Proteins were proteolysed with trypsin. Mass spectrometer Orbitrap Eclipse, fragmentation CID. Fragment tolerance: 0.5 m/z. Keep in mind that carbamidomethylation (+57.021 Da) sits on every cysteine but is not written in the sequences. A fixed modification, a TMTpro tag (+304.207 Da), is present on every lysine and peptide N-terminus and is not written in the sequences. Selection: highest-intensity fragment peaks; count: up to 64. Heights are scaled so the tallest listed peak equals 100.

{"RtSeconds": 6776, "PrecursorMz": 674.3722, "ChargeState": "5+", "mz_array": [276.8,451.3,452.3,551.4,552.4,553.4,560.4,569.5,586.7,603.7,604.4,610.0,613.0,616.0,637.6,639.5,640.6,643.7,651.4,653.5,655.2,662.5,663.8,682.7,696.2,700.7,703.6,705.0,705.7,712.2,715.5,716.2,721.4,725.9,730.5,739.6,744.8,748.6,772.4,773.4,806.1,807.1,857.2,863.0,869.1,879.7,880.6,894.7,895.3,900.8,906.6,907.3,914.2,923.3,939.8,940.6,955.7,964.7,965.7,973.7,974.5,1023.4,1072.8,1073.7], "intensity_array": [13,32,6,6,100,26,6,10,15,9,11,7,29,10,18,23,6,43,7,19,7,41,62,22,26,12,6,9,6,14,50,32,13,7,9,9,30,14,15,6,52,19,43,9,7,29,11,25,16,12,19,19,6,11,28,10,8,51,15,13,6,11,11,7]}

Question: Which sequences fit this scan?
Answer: VPTLLQHLASMDFSTVVSEEDLVTK (secure, 99%)

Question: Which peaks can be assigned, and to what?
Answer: 276.8 -> y2++; 451.3 -> y1; 452.3 -> y1 iso1; 552.4 -> y2; 553.4 -> y2 iso1; 569.5 -> y7++; 613.0 -> y8++; 639.5 -> b9++; 651.4 -> y3; 662.5 -> y9++; 712.2 -> y10++; 715.5 -> b4; 748.6 -> b11++; 806.1 -> y12++ or b12++; 914.2 -> b14-H2O++; 923.3 -> b14++; 964.7 -> b15-H2O++; 973.7 -> b15++; 1023.4 -> b16++; 1072.8 -> b17++ or y17-H2O++

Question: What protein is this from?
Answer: Retinol-binding protein 3 (RBP3, P10745), residues 347 to 371.

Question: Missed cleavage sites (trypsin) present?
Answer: Zero.

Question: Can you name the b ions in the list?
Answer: b4, b9, b11, b14, b15 and b16.

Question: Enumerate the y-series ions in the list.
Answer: y1, y2, y3, y7, y8, y9 and y10.